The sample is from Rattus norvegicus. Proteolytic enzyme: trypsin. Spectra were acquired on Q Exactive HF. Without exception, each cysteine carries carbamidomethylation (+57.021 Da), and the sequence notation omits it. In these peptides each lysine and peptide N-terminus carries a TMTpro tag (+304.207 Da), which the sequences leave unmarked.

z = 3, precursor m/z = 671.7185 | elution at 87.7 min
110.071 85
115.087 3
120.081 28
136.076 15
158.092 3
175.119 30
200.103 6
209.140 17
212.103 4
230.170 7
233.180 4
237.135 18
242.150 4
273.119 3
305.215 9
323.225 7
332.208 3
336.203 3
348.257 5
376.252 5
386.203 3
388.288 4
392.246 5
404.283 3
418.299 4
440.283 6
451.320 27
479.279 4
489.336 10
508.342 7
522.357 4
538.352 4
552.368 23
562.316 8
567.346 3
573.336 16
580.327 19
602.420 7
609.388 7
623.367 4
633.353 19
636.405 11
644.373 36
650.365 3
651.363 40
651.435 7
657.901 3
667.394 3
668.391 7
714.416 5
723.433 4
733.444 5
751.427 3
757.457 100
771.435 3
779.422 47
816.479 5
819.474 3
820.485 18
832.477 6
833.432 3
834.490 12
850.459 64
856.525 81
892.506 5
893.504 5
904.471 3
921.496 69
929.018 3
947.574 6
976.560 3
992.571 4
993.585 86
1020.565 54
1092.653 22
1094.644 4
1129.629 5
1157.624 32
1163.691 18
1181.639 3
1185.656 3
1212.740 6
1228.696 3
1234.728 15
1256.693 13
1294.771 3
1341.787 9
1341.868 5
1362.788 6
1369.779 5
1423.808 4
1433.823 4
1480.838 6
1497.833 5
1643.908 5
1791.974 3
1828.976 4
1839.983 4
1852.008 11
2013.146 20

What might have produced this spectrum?
SSTAQAAVHVIAGLLDR (near certain, 99%)

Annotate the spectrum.
110.071: Imm-H
158.092: y1-NH3+
175.119: y1+
200.103: int AQ
209.140: int VH-CO
237.135: int VH
242.150: int AAV
273.119: y2-NH3+
305.215: intact tag
336.203: int VHV
386.203: y3-NH3+
392.246: b1+
479.279: b2+
562.316: b3-H2O+
573.336: y5+
580.327: b3+
623.367: a4+
633.353: b4-H2O+
644.373: y6+
651.363: b4+
751.427: a5+
757.457: y7+
779.422: b5+
833.432: b6-NH3+
850.459: b6+
856.525: y8+
893.504: a7+
904.471: b7-NH3+
921.496: b7+
976.560: y9-NH3+
992.571: a8+
993.585: y9+
1020.565: b8+
1092.653: y10+
1129.629: a9+
1157.624: b9+
1163.691: y11+
1228.696: a10+
1234.728: y12+
1256.693: b10+
1341.787: a11+
1362.788: y13+
1369.779: b11+
1433.823: y14+
1497.833: b13+
2013.146: precursor+

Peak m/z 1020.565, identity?
m/z 1020.565 is b8+: the first 8 residues (SSTAQAAV), charge 1+.

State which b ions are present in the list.
b1, b2, b3, b4, b5, b6, b7, b8, b9, b10, b11 and b13.

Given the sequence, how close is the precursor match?
Theoretical m/z 671.7186; mass error -0.1 ppm.

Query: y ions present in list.
y1, y5, y6, y7, y8, y9, y10, y11, y12, y13 and y14.